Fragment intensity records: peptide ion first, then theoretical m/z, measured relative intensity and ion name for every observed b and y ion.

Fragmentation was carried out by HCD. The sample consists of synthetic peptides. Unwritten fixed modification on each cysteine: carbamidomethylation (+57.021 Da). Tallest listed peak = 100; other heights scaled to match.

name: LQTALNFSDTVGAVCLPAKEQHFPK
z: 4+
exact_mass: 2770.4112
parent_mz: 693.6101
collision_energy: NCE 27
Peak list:
147.113 2% = y1; 242.150 16% = b2;
244.166 11% = y2; 343.198 5% = b3;
391.234 3% = y3; 414.235 5% = b4;
527.319 8% = b5; 527.945 1% = y14^3+;
541.293 5% = y9^2+; 560.968 1% = y15^3+;
597.835 2% = y10^2+; 641.362 9% = b6;
656.352 4% = y5; 677.850 10% = y11^2+;
727.385 14% = y12^2+; 762.903 9% = y13^2+;
785.394 3% = y6; 788.430 7% = b7;
791.414 100% = y14^2+; 840.948 19% = y15^2+;
843.425 4% = b23^3+; 891.472 9% = y16^2+;
948.985 10% = y17^2+; 990.489 4% = b9;
992.501 8% = y18^2+; 1081.579 8% = y9;
1091.537 4% = b10

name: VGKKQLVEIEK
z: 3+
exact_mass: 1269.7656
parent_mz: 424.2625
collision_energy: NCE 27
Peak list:
147.113 12% = y1; 157.097 4% = b2;
271.176 2% = b5^2+; 276.155 7% = y2;
327.719 5% = b6^2+; 377.253 8% = b7^2+;
389.239 8% = y3; 413.287 1% = b4;
441.774 6% = b8^2+; 493.798 9% = y8^2+;
498.316 6% = b9^2+; 518.282 28% = y4;
541.346 3% = b5; 557.845 9% = y9^2+;
562.837 6% = b10^2+; 586.356 100% = y10^2+;
617.350 15% = y5; 654.430 14% = b6;
730.435 7% = y6; 753.498 2% = b7;
858.493 6% = y7; 882.541 2% = b8;
986.588 6% = y8

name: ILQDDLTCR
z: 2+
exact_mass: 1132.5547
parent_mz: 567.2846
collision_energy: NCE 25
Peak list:
175.119 3% = y1; 227.175 41% = b2;
275.144 1% = y4^2+; 332.658 1% = y5^2+;
335.150 8% = y2; 355.234 12% = b3;
436.197 23% = y3; 454.201 48% = y7^2+;
470.261 4% = b4; 510.743 31% = y8^2+;
549.281 11% = y4; 585.288 4% = b5;
664.308 16% = y5; 698.372 1% = b6;
779.335 57% = y6; 799.420 1% = b7;
907.394 100% = y7; 1020.478 15% = y8

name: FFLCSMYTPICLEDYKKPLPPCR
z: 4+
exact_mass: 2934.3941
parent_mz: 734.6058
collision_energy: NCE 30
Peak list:
175.119 7% = y1; 265.131 6% = y4^2+;
295.144 53% = b2; 408.228 10% = b3;
432.202 4% = y3; 434.247 8% = y7^2+;
529.255 39% = y4; 579.826 10% = y9^2+;
629.327 38% = y15^3+; 637.340 7% = y10^2+;
642.339 6% = y5; 663.010 5% = y16^3+;
701.861 7% = y11^2+; 739.392 64% = y6;
758.403 20% = y12^2+; 786.331 10% = b6;
838.418 53% = y13^2+; 867.487 12% = y7;
894.960 21% = y14^2+; 943.487 100% = y15^2+;
949.395 6% = b7; 994.011 27% = y16^2+;
1050.442 6% = b8; 1075.542 27% = y17^2+;
1158.645 7% = y9; 1184.578 10% = y19^2+

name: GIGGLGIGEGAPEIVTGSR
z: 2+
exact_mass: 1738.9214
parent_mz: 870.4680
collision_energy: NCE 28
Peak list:
171.113 4% = b2; 175.119 7% = y1;
228.134 4% = b3; 285.156 17% = b4;
319.172 6% = y3; 398.240 14% = b5;
420.220 16% = y4; 455.261 14% = b6;
519.289 14% = y5; 568.345 10% = b7;
625.367 4% = b8; 632.373 5% = y6;
643.341 2% = y13^2+; 671.852 3% = y14^2+;
754.409 7% = b9; 756.904 3% = y16^2+;
785.415 8% = y17^2+; 811.431 3% = b10;
858.468 63% = y8; 882.468 9% = b11;
929.505 12% = y9; 986.527 42% = y10;
1115.569 15% = y11; 1172.591 100% = y12;
1221.647 11% = b14; 1285.675 13% = y13;
1342.696 30% = y14; 1569.823 3% = y17

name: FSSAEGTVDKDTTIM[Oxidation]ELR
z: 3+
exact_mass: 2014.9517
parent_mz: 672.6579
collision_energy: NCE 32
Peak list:
175.119 29% = y1; 235.108 59% = b2;
288.203 36% = y2; 322.140 7% = b3;
417.246 9% = y3; 561.795 11% = y9^2+;
564.281 27% = y4; 619.308 19% = y10^2+;
668.842 9% = y11^2+; 677.365 21% = y5;
719.366 17% = y12^2+; 747.877 77% = y13^2+;
778.413 16% = y6; 812.398 53% = y14^2+;
847.917 39% = y15^2+; 879.460 25% = y7;
891.433 100% = y16^2+; 934.949 72% = y17^2+;
994.487 35% = y8; 1122.582 13% = y9;
1237.609 21% = y10

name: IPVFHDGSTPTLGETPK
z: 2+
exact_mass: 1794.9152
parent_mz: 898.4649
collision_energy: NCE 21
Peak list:
244.166 25% = y2; 594.340 25% = b5;
670.328 31% = y13^2+; 709.367 24% = b6;
743.862 86% = y14^2+; 776.886 19% = b15^2+;
793.396 23% = y15^2+; 841.923 100% = y16^2+;
842.462 24% = y8; 954.468 19% = b9;
1087.563 31% = y11; 1202.590 25% = y12;
1339.649 42% = y13; 1486.717 16% = y14;
1552.764 37% = b15

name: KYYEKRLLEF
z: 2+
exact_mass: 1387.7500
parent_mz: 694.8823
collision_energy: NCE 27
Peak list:
166.086 14% = y1; 292.166 15% = b2;
547.821 36% = b8^2+; 549.303 16% = y8^2+;
612.343 59% = b9^2+; 630.835 59% = y9^2+;
805.493 19% = y6; 934.536 35% = y7;
1097.599 100% = y8; 1260.662 53% = y9